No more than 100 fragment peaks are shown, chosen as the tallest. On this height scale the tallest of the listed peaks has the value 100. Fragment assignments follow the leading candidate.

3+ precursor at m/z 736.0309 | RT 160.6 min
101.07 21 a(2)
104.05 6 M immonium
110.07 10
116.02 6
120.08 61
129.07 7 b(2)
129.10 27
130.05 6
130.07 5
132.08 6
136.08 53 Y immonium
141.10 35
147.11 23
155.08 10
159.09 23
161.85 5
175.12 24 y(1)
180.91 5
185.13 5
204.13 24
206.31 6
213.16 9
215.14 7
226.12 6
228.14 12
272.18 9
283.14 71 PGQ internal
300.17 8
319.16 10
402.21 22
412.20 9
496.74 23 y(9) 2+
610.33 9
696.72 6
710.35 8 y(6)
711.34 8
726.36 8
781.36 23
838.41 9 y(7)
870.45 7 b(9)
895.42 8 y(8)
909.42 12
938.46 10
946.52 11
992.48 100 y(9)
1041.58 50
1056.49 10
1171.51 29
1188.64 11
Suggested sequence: GAEDALVTLNMVPGQSVYGER
ID confidence: probable
Formula: C94H152N26O33S
Calculated mass: 2205.0736 Da
Explained intensity: 38%
Backbone bonds with an ion: 7 of 20
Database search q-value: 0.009
Organism: Homo sapiens
Measured neutral mass: 2205.071 Da
Order taken from the database: G1-A2, E3-L9, N10-V12, S16-E20

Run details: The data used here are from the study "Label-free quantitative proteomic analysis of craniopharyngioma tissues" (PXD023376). Sample species: Homo sapiens. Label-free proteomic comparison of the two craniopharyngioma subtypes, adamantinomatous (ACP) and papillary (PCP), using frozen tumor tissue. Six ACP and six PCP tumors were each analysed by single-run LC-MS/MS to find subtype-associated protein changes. Experimental condition: material: tumor tissue; clinical group: adamantinomatous craniopharyngioma. Proteolytic enzyme: trypsin. Fragmentation was carried out by HCD, with Q Exactive Plus as the instrument.